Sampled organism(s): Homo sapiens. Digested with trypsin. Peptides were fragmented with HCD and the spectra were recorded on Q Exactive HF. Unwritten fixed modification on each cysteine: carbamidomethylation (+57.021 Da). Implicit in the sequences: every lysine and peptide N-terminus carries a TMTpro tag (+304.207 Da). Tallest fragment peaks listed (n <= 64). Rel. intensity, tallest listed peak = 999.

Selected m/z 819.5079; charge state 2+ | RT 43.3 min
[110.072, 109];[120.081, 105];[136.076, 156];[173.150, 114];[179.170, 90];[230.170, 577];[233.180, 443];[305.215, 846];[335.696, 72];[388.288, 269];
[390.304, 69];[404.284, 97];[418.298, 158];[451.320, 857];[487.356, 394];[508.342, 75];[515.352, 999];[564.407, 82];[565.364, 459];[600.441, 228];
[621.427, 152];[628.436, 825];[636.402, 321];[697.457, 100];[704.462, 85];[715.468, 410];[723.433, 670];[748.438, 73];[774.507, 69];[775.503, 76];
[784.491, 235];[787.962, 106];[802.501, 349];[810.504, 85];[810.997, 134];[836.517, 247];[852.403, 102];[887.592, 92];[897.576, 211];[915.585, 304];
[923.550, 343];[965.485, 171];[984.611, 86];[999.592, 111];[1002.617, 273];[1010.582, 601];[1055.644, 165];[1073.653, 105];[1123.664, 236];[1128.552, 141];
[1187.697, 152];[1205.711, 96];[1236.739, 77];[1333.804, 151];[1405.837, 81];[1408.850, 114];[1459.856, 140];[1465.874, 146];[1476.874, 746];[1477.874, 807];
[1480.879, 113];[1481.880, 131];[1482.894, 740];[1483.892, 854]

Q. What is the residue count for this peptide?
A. Number of residues: 10.

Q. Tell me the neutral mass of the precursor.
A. Result 1637.001 Da; calc: (m/z − 1.00728) × 2.

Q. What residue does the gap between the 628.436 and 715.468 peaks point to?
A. The gap is 87.032, which matches serine (S), residue mass 87.032.

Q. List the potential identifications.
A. PLLSSLSANK - 99%

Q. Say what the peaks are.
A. 305.215 [cleaved tag], 451.320 [y1], 487.356 [a2], 515.352 [b2], 565.364 [y2], 600.441 [a3], 628.436 [b3], 636.402 [y3], 697.457 [b4-H2O], 715.468 [b4], 723.433 [y4], 774.507 [a5], 784.491 [b5-H2O], 802.501 [b5], 810.504 [parent-H2O^2], 810.997 [parent-NH3^2], 836.517 [y5], 887.592 [a6], 897.576 [b6-H2O], 915.585 [b6], 923.550 [y6], 984.611 [b7-H2O], 1002.617 [b7], 1010.582 [y7], 1055.644 [b8-H2O], 1073.653 [b8], 1123.664 [y8], 1187.697 [b9], 1236.739 [y9]

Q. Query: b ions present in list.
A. b2, b3, b4, b5, b6, b7, b8 and b9.

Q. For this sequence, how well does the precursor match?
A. +0.2 ppm, based on a calculated m/z of 819.5077.

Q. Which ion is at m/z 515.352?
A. m/z 515.352 = b2; the first 2 residues (PL), charge 1+.

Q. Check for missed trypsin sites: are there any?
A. No, none.